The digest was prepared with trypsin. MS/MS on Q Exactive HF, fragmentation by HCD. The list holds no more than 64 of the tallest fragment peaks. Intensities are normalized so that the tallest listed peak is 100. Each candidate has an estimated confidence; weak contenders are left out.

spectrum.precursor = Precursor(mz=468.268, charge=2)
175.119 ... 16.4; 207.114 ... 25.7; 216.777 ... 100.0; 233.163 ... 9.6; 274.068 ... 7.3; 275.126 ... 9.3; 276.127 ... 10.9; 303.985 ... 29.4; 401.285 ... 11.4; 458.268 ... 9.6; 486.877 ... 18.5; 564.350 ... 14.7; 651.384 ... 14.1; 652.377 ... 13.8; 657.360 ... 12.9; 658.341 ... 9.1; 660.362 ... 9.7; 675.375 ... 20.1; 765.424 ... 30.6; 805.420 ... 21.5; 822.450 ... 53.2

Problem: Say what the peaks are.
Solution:
175.119: y1 +R
401.285: y3 +II
564.350: y4 +Y
651.384: y5 +S
765.424: y6 +N
822.450: y7 +G
805.420: y7-NH3

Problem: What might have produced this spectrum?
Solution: IGNSYIIR, firm, 99%